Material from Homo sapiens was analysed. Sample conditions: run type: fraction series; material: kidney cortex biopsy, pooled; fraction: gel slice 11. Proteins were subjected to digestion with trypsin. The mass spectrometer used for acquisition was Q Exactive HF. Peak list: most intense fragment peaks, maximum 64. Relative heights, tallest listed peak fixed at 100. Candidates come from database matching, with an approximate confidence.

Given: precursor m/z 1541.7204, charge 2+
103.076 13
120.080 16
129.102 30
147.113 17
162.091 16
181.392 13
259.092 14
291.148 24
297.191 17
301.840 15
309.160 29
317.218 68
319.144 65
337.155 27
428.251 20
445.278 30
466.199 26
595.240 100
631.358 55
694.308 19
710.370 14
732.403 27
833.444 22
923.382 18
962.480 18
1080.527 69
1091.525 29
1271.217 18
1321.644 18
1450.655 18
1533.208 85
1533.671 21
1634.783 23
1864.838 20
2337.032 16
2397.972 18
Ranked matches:
1) (+42.01)-FFEEVNDPAKNDALEMVEETTWQGLK | 0.90
Precursor error: -0.5 ppm; Bonds covered: 15 of 25; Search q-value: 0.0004; Organism: Homo sapiens
Fragment annotation: 595.240 b4; 1533.208 p-NH3 2+; 1080.527 y19 2+; 317.218 y3; 319.144 b2-H2O; 631.358 y5; 445.278 y4; 129.102 y1-H2O; 1091.525 y9; 309.160 a2; 732.403 y6; 337.155 b2; 466.199 b3; 1634.783 y14; 833.444 y7; 428.251 y4-NH3; 694.308 b5; 923.382 b7; 1321.644 y11; 962.480 y8; 147.113 y1; 297.191 internal-PAK; 162.091 a1; 120.080 immonium F; 259.092 internal-EE